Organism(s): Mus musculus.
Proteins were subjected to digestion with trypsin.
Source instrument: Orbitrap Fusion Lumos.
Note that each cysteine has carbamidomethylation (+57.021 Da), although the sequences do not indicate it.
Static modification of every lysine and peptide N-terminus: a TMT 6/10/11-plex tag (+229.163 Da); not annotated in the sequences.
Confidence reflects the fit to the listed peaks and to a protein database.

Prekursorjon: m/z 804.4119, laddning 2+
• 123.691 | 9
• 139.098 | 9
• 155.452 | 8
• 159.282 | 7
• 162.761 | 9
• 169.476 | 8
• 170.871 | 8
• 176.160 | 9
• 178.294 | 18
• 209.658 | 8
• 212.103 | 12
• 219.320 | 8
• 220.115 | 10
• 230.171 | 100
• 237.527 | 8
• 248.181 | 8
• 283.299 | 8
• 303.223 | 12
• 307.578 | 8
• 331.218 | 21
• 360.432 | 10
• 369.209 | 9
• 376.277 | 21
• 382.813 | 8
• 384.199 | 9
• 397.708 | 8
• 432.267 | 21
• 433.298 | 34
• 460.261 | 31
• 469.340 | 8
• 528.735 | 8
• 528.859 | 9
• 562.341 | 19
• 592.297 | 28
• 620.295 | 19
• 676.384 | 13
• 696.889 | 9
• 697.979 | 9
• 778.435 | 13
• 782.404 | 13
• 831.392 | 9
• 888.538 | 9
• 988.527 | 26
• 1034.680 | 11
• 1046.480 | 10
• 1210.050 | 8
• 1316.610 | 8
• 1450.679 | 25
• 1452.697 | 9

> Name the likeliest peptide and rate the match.
TECPNTNEGK, 0.99

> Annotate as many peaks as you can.
cleaved tag: 230.171
a1: 303.223
b1: 331.218
y1: 376.277
a2: 432.267
y2: 433.298
b2: 460.261
y3: 562.341
a3: 592.297
b3: 620.295
y4: 676.384
b5: 831.392
y7: 988.527
b7: 1046.480

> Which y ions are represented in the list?
y1, y2, y3, y4 and y7.

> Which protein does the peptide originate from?
MICOS complex subunit Mic60 (Immt, Q8CAQ8), residues 170 to 179.